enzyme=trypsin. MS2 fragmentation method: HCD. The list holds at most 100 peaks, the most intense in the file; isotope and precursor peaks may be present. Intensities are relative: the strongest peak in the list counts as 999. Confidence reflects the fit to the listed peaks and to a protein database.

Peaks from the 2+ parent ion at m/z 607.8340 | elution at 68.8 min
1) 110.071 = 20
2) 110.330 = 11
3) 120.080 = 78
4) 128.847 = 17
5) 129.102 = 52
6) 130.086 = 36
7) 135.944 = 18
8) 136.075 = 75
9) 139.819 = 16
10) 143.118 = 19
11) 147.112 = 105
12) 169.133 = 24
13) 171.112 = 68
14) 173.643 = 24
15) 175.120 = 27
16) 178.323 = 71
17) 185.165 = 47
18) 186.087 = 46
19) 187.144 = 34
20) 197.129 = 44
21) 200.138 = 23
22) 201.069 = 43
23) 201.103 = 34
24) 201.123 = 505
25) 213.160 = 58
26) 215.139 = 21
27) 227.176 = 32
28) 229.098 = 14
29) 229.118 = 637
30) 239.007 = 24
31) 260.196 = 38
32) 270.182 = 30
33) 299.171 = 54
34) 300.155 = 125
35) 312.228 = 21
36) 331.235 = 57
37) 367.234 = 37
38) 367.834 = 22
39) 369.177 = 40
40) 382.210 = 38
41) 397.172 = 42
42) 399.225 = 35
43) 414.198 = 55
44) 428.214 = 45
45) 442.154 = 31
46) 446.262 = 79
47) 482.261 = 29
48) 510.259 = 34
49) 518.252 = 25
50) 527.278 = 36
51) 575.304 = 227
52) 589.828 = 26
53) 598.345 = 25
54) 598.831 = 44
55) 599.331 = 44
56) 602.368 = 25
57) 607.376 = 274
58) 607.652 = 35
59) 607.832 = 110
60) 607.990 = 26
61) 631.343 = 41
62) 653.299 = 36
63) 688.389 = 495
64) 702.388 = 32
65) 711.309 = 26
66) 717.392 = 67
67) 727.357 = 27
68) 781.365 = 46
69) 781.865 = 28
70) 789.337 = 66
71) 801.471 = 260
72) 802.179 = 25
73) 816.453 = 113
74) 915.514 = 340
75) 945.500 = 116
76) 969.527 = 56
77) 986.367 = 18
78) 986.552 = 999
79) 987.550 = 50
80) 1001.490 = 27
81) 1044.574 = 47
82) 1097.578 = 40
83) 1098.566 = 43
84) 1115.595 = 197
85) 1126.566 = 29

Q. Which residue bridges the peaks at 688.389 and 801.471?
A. The spacing comes out at 113.082. That corresponds to leucine or isoleucine (L/I), residue mass 113.084.

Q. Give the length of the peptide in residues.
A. Residue count: 11.

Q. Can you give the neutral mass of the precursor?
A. 1213.653 Da, found by subtracting 1.00728 from the m/z and multiplying the difference by 2.

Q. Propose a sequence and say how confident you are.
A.
1) VEANLLEDALK (confident)

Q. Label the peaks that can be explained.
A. 129.102 = y1-18, 130.086 = y1-17, 147.112 = y1, 186.087 = internal AN, 201.123 = a2, 227.176 = internal LL, 229.118 = b2, 260.196 = y2, 299.171 = internal ANL, 300.155 = b3, 331.235 = y3, 397.172 = b4-17, 414.198 = b4, 428.214 = internal EANL, 446.262 = y4, 510.259 = b5-17, 527.278 = b5, 575.304 = y5, 598.831 = p-18^2+, 599.331 = p-18^2+ iso1, 607.832 = p^2+, 688.389 = y6, 801.471 = y7, 915.514 = y8, 969.527 = y9-17, 986.552 = y9, 987.550 = y9 iso1, 1097.578 = y10-18, 1098.566 = y10-17, 1115.595 = y10

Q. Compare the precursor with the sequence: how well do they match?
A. Expected m/z 607.8350; deviation -1.6 ppm.

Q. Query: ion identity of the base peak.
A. m/z 986.552 corresponds to y9, i.e. the last 9 residues (ANLLEDALK), charge 1+.

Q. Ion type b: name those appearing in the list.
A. b2, b3, b4 and b5.

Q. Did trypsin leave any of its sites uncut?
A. No, none.